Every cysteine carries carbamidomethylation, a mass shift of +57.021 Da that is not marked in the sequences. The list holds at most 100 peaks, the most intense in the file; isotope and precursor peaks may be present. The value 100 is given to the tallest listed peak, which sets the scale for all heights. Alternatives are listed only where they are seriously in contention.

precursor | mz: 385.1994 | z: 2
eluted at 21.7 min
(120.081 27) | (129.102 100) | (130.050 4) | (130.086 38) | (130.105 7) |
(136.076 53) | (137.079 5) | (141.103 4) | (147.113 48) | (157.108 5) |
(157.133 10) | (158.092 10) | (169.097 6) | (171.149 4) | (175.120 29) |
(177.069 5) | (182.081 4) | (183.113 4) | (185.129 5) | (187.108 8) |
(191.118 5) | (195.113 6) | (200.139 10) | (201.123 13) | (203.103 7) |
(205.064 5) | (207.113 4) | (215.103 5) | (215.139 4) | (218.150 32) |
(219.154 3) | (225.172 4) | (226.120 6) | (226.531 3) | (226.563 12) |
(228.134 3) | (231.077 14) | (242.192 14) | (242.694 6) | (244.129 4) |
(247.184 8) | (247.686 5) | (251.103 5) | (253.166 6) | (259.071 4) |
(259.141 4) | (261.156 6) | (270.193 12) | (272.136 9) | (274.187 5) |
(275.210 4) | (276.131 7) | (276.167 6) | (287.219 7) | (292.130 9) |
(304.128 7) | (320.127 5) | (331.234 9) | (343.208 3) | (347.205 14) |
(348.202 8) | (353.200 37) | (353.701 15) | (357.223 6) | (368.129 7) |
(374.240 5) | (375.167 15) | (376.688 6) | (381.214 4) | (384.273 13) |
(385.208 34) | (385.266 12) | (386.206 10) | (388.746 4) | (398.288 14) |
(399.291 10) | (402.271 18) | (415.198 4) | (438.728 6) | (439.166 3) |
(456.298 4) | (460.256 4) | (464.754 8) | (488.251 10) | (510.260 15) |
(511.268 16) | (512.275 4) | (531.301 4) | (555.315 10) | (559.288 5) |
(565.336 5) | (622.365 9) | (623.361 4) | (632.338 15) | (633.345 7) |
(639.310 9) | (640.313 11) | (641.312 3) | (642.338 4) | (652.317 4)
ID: M[Oxidation]GYAIAK - 0.99
Monoisotopic mass: 768.3840 Da; Matched intensity: 44%; Cleavages seen: 5 of 6; Protein: Coenzyme A biosynthesis bifunctional protein CoaBC (coaBC, H9UDH5); Residues: 210-216; Protein's organism: Fervidobacterium pennivorans
Peak identities: 147.113 (y1), 218.150 (y2), 331.234 (y3), 402.271 (y4), 565.336 (y5), 205.064 (b2), 368.129 (b3), 439.166 (b4), 129.102 (y1-H2O), 130.086 (y1-NH3), 200.139 (y2-H2O), 201.123 (y2-NH3), 304.128 (b3-CH4SO), 375.167 (b4-CH4SO), 488.251 (b5-CH4SO), 559.288 (b6-CH4SO), 177.069 (a2), 353.200 (prec-CH4SO 2+), 376.688 (prec-NH3 2+), 292.130 (int. GYA), 136.076 (imm(Y)), 130.105 (y1-H2O isotope), 137.079 (imm(Y) isotope), 219.154 (y2 isotope), 353.701 (prec-CH4SO 2+ isotope)

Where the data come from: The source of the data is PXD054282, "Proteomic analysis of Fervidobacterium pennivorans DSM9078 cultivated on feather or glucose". Species: Fervidobacterium pennivorans DSM 9078. Sample conditions: strain: DSM 9078; genome: CP003260. Cleaved with trypsin. Data acquired on Orbitrap Exploris 480.